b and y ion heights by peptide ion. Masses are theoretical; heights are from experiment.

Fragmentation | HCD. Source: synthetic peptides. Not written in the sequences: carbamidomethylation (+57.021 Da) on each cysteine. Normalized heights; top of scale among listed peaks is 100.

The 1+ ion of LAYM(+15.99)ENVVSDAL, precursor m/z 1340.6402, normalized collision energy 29
185.128 <1> <b2>
203.139 <1> <y2>
348.192 <14> <b3>
405.198 <1> <y4>
495.227 <25> <b4>
504.266 <4> <y5>
624.270 <25> <b5>
717.378 <2> <y7>
738.313 <43> <b6>
837.381 <100> <b7>
846.420 <2> <y8>
936.450 <35> <b8>
993.456 <2> <y9>
1023.482 <6> <b9>
1138.509 <9> <b10>
1156.519 <2> <y10>
1209.546 <8> <b11>

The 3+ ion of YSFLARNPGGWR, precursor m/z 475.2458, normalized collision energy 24
175.119 <2> <y1>
251.103 <13> <b2>
286.651 <5> <y5^2+>
398.171 <2> <b3>
418.220 <1> <y3>
421.723 <2> <y7^2+>
457.241 <26> <y8^2+>
513.783 <35> <y9^2+>
572.294 <6> <y5>
587.317 <100> <y10^2+>
630.833 <75> <y11^2+>
686.337 <1> <y6>
852.436 <2> <b7>

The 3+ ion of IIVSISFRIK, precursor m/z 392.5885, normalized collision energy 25
147.113 <10> <y1>
227.175 <29> <b2>
260.197 <2> <y2>
325.703 <3> <y5^2+>
382.245 <19> <y6^2+>
416.298 <3> <y3>
425.761 <43> <y7^2+>
475.295 <100> <y8^2+>
531.837 <28> <y9^2+>
563.366 <13> <y4>
650.398 <61> <y5>
763.482 <30> <y6>
850.515 <51> <y7>

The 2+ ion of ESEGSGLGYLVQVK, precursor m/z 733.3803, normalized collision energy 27
147.113 <12> <y1>
217.082 <8> <b2>
246.181 <13> <y2>
346.124 <4> <b3>
374.240 <26> <y3>
403.146 <2> <b4>
460.284 <1> <y8^2+>
473.308 <23> <y4>
488.795 <1> <y9^2+>
490.178 <3> <b5>
532.311 <1> <y10^2+>
547.199 <2> <b6>
560.822 <1> <y11^2+>
586.392 <26> <y5>
625.343 <5> <y12^2+>
668.859 <3> <y13^2+>
717.305 <1> <b8>
749.456 <17> <y6>
806.477 <100> <y7>
880.368 <2> <b9>
919.561 <19> <y8>
976.583 <47> <y9>
993.452 <2> <b10>
1063.615 <18> <y10>
1092.521 <2> <b11>
1120.636 <30> <y11>
1220.579 <1> <b12>
1249.679 <8> <y12>
1319.648 <1> <b13>
1336.711 <1> <y13>

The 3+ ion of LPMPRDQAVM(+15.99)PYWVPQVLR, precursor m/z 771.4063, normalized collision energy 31
175.119 <7> <y1>
211.144 <12> <b2>
288.203 <3> <y2>
298.173 <1> <b5^2+>
306.695 <13> <y5^2+>
342.185 <3> <b3>
356.229 <1> <y6^2+>
387.271 <3> <y3>
419.716 <2> <b7^2+>
439.237 <2> <b4>
455.234 <16> <b8^2+>
504.768 <17> <b9^2+>
515.330 <3> <y4>
578.286 <32> <b10^2+>
579.327 <10> <y9^2+>
612.383 <100> <y5>
626.812 <2> <b11^2+>
652.845 <6> <y10^2+>
708.344 <6> <b12^2+>
710.365 <3> <b6>
711.451 <38> <y6>
801.384 <3> <b13^2+>
838.424 <4> <b7>
850.918 <3> <b14^2+>
897.531 <69> <y7>
909.461 <19> <b8>
986.017 <14> <y16^2+>
1008.530 <33> <b9>
1051.537 <7> <y17^2+>
1060.594 <12> <y8>
1100.064 <4> <y18^2+>
1155.565 <30> <b10>
1157.647 <94> <y9>
1304.682 <5> <y10>
1415.681 <3> <b12>
1700.829 <1> <b14>

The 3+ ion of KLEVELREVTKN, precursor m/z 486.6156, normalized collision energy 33
133.061 <100> <y1>
242.186 <13> <b2>
261.156 <22> <y2>
362.203 <10> <y3>
371.229 <6> <b3>
373.711 <1> <y6^2+>
430.253 <26> <y7^2+>
434.766 <2> <b7^2+>
461.272 <3> <y4>
470.297 <4> <b4>
494.775 <6> <y8^2+>
499.287 <7> <b8^2+>
544.309 <18> <y9^2+>
548.822 <13> <b9^2+>
599.340 <37> <b5>
599.346 <37> <b10^2+>
608.830 <58> <y10^2+>
663.393 <18> <b11^2+>
665.372 <56> <y11^2+>
746.416 <2> <y6>
859.500 <3> <y7>
988.542 <5> <y8>
1087.611 <5> <y9>
1096.636 <3> <b9>
1197.684 <7> <b10>

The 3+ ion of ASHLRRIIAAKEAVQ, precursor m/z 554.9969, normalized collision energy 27
147.076 <74> <y1>
246.145 <12> <y2>
296.135 <1> <b3>
317.182 <1> <y3>
361.214 <3> <b6^2+>
417.756 <1> <b7^2+>
474.299 <1> <b8^2+>
509.817 <1> <b9^2+>
545.336 <5> <b10^2+>
565.320 <1> <b5>
609.383 <10> <b11^2+>
645.357 <1> <y6>
673.904 <17> <b12^2+>
709.423 <32> <b13^2+>
716.394 <1> <y7>
758.957 <100> <b14^2+>

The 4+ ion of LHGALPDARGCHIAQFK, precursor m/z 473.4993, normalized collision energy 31
147.113 <50> <y1>
251.150 <64> <b2>
294.181 <26> <y2>
295.176 <6> <b6^2+>
308.172 <11> <b3>
379.209 <28> <b4>
396.542 <100> <y10^3+>
422.240 <9> <y3>
466.907 <4> <b13^3+>
467.235 <39> <y12^3+>
492.293 <22> <b5>
493.277 <66> <y4>
504.930 <8> <y13^3+>
547.616 <11> <y15^3+>
593.302 <15> <y16^3+>
594.309 <31> <y10^2+>
606.361 <21> <y5>
643.315 <16> <b12^2+>
651.822 <12> <y11^2+>
700.349 <85> <y12^2+>
704.373 <11> <b7>
735.375 <4> <b14^2+>
756.891 <8> <y13^2+>
775.410 <8> <b8>

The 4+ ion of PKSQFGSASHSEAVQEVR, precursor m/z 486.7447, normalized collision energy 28
157.097 <5> <b3^2+>
175.119 <26> <y1>
226.155 <19> <b2>
266.148 <6> <y4^2+>
274.187 <50> <y2>
294.661 <5> <b5^2+>
313.187 <4> <b3>
323.171 <3> <b6^2+>
343.170 <5> <b10^3+>
372.181 <7> <b11^3+>
403.230 <64> <y3>
415.195 <22> <b12^3+>
415.722 <6> <y7^2+>
438.874 <12> <b13^3+>
441.246 <7> <b4>
514.251 <43> <b10^2+>
527.767 <13> <y9^2+>
531.289 <100> <y4>
557.767 <9> <b11^2+>
571.283 <13> <y10^2+>
588.314 <3> <b5>
606.802 <14> <y11^2+>
616.306 <11> <y17^3+>
622.289 <29> <b12^2+>
630.357 <20> <y5>
645.336 <8> <b6>
650.318 <31> <y12^2+>
657.807 <95> <b13^2+>
678.829 <52> <y13^2+>
701.394 <17> <y6>
707.341 <23> <b14^2+>
752.363 <7> <y14^2+>
771.371 <19> <b15^2+>
830.437 <11> <y7>
917.469 <18> <y8>

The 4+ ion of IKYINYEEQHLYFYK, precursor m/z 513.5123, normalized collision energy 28
147.113 <36> <y1>
242.186 <7> <b2>
310.176 <21> <y2>
316.692 <6> <b5^2+>
398.224 <6> <b6^2+>
405.250 <12> <b3>
435.729 <14> <y6^2+>
457.245 <25> <y3>
473.891 <18> <y10^3+>
499.758 <10> <y7^2+>
518.334 <7> <b4>
564.280 <62> <y8^2+>
620.308 <88> <y4>
628.801 <93> <y9^2+>
632.377 <18> <b5>
635.645 <13> <b14^3+>
646.653 <100> <y14^3+>
710.333 <88> <y10^2+>
733.392 <23> <y5>
767.354 <19> <y11^2+>
795.440 <9> <b6>
823.896 <8> <y12^2+>
870.451 <19> <y6>
905.428 <14> <y13^2+>
998.509 <6> <y7>
1127.552 <5> <y8>

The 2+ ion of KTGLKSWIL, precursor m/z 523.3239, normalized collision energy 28
132.102 <24> <y1>
230.150 <11> <b2>
245.186 <22> <y2>
400.255 <23> <b4>
401.235 <15> <b7^2+>
431.265 <2> <y3>
457.777 <100> <b8^2+>
528.350 <20> <b5>
615.382 <6> <b6>
646.392 <10> <y5>
759.476 <5> <y6>
801.462 <35> <b7>
816.498 <35> <y7>
914.546 <28> <b8>
917.545 <57> <y8>

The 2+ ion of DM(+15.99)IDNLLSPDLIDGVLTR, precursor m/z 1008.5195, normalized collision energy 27
175.119 <4> <y1>
263.070 <23> <b2>
276.167 <5> <y2>
376.154 <9> <b3>
389.251 <12> <y3>
488.319 <1> <y4>
491.181 <9> <b4>
545.341 <18> <y5>
593.327 <1> <y11^2+>
605.224 <12> <b5>
660.367 <13> <y6>
718.308 <50> <b6>
773.452 <6> <y7>
831.392 <16> <b7>
877.488 <1> <y16^2+>
886.536 <6> <y8>
918.424 <12> <b8>
1001.563 <3> <y9>
1098.615 <94> <y10>
1185.647 <100> <y11>
1243.588 <1> <b11>
1298.731 <53> <y12>
1356.672 <1> <b12>
1411.816 <8> <y13>
1525.858 <6> <y14>
1627.788 <1> <b15>
1640.885 <7> <y15>
1753.969 <2> <y16>

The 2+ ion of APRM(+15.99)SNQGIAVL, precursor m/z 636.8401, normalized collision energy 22
132.102 <1> <y1>
231.170 <10> <y2>
302.207 <5> <y3>
325.198 <1> <b3>
401.187 <1> <b7^2+>
415.292 <1> <y4>
429.698 <5> <b8^2+>
472.234 <8> <b4>
472.313 <1> <y5>
486.240 <28> <b9^2+>
521.759 <100> <b10^2+>
559.266 <1> <b5>
571.293 <88> <b11^2+>
600.372 <1> <y6>
601.322 <1> <y11^2+>
673.309 <2> <b6>
801.367 <3> <b7>
858.389 <3> <b8>
971.473 <14> <b9>
1042.510 <14> <b10>
1141.578 <2> <b11>

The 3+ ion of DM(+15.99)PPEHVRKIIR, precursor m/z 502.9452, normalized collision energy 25
175.119 <1> <y1>
263.070 <13> <b2>
360.122 <1> <b3>
392.779 <1> <y6^2+>
461.309 <1> <y7^2+>
525.830 <1> <y8^2+>
574.357 <8> <y9^2+>
622.883 <100> <y10^2+>